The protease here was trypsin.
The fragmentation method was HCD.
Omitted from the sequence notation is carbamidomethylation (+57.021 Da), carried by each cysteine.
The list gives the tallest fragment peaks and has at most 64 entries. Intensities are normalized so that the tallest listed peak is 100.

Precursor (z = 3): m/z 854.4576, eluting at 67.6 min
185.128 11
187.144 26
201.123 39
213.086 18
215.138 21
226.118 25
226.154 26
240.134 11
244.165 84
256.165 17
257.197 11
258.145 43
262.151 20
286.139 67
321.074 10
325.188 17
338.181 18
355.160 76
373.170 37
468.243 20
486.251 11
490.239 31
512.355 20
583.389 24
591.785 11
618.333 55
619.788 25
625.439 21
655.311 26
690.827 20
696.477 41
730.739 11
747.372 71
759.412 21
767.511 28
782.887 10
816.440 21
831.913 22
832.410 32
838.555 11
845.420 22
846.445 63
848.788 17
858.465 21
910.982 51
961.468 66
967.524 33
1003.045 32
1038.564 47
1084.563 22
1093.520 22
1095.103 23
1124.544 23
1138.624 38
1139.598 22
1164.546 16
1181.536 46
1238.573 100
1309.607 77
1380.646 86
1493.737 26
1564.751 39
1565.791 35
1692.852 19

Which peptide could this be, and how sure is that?
N(deam)GLSLAALKKALAAGGYDVEKNNSR (99%)

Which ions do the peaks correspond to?
ion	m/z
y2	262.151
y4	490.239
y5	618.333
y6	747.372
y7	846.445
y8	961.468
y9	1124.544
y10	1181.536
y11	1238.573
y11++	619.788
y12	1309.607
y12++	655.311
y13	1380.646
y13++	690.827
y14	1493.737
y15	1564.751
y15++	782.887
y16	1692.852
y17++	910.982
y18++	967.524
y19++	1003.045
y20++	1038.564
y21++	1095.103
y22++	1138.624
y22+++	759.412
b3	286.139
b4	373.170
b5	486.251
b18++	858.465
b4-H2O	355.160
b5-H2O	468.243
a3	258.145
precursor-NH3+++	848.788
internal LA	185.128
internal LS	201.123
internal LAA	256.165
internal KK	257.197